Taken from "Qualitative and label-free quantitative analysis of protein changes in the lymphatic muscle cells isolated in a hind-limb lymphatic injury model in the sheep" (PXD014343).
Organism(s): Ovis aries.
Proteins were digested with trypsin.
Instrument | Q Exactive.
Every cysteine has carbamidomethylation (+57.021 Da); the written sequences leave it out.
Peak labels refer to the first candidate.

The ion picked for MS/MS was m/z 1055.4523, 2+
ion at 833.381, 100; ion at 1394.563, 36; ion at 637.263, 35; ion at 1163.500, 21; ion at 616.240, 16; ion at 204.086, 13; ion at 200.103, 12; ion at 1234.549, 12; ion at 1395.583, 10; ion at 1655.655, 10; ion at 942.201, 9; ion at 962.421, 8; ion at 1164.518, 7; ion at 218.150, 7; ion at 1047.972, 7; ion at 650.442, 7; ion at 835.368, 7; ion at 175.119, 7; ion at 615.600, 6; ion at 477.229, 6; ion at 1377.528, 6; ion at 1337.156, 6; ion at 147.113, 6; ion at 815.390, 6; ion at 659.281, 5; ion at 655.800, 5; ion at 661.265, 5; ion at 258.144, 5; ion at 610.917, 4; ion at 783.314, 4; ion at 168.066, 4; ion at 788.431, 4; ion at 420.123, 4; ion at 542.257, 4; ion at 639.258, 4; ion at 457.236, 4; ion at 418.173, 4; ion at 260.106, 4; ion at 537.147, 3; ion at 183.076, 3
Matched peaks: {"147.11": "y1+", "218.15": "y2+", "477.23": "y5+", "637.26": "y6+", "833.38": "y8+", "962.42": "y9+", "1163.50": "y11+", "1394.56": "y13+", "200.10": "b2+", "457.24": "b5+", "1377.53": "y13-NH3+", "183.08": "b2-NH3+", "258.14": "int(SGL)", "260.11": "int(CV)", "418.17": "int(SGLC)", "616.24": "int(PVCGSD)"}
Suggested sequence: AQSGLCVCASNEPVCGSDAK
Estimated probability: 0.99
Next best: n/a
Chemical formula: C82H136N26O33S3
Error: -1.2 ppm
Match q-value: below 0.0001
Precursor neutral mass: 2108.890 Da